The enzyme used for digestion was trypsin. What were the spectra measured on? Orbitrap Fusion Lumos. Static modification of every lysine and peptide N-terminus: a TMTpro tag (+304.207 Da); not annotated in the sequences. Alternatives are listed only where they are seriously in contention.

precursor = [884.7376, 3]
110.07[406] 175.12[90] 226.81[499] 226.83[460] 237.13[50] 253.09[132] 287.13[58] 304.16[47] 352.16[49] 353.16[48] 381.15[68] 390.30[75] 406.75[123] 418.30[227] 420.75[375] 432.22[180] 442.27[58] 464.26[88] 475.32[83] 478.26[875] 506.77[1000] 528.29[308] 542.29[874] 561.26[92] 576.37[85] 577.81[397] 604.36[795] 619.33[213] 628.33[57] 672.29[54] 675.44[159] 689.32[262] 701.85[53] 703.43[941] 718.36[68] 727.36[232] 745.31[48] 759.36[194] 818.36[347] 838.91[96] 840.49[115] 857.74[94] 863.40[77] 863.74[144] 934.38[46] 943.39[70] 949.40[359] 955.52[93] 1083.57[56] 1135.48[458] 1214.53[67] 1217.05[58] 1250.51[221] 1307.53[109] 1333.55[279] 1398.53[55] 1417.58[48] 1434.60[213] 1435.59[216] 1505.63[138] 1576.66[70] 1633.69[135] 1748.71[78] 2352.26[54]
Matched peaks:
| m/z | ion |
|---|---|
| 175.12 | y1 |
| 304.16 | y2 |
| 432.22 | y3 |
| 561.26 | y4 |
| 689.32 | y5 |
| 818.36 | y6 |
| 949.40 | y7 |
| 1135.48 | y8 |
| 1250.51 | y9 |
| 418.30 | b1 |
| 475.32 | b2 |
| 604.36 | b3 |
| 703.43 | b4 |
| 840.49 | b5 |
| 420.75 | b5++ |
| 955.52 | b6 |
| 478.26 | b6++ |
| 506.77 | b7++ |
| 1083.57 | b8 |
| 542.29 | b8++ |
| 577.81 | b9++ |
| 628.33 | b10++ |
| 701.85 | b11++ |
| 759.36 | b12++ |
| 287.13 | y2-NH3 |
| 672.29 | y5-NH3 |
| 1333.55 | y10-CH4SO |
| 1505.63 | y12-CH4SO |
| 1576.66 | y13-CH4SO |
| 1633.69 | y14-CH4SO |
| 1748.71 | y15-CH4SO |
| 619.33 | b10-H2O++ |
| 390.30 | a1 |
| 576.37 | a3 |
| 675.44 | a4 |
| 863.40 | prec-CH4SO+++ |
| 237.13 | internal VH |
| 253.09 | internal HD |
| 352.16 | internal VHD |
| 381.15 | internal HDGA |
| 110.07 | imm H |
| 863.74 | prec-CH4SO+++ M+1 |
Proposed peptide: IGEVHDGAATM[+15.9949]DWMEQEQER [0.99]
Modified residues: oxidation on M11; Elemental formula: C104[13C]7H171N29[15N]2O40S2; Mass error: -0.3 ppm; Explained intensity: 77%; Backbone bonds with an ion: 19 of 19; Residues the ladder does not order: none